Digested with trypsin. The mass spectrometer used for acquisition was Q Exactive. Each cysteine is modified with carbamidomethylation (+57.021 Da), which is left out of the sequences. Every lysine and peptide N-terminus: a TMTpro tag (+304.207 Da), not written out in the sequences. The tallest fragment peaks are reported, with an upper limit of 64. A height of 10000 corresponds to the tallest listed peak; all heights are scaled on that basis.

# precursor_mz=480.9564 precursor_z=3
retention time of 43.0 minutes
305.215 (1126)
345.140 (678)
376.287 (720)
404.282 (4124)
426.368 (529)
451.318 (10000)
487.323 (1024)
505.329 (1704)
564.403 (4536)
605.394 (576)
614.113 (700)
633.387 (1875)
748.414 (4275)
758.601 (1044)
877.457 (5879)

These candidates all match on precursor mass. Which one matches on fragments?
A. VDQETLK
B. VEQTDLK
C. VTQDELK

Answer: C, VTQDELK.

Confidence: very strong
Peak assignments: 305.215 -> whole tag; 345.140 -> internal-TQD; 376.287 -> a1; 404.282 -> b1; 451.318 -> y1; 487.323 -> b2-H2O; 505.329 -> b2; 564.403 -> y2; 605.394 -> a3; 633.387 -> b3; 748.414 -> b4; 877.457 -> b5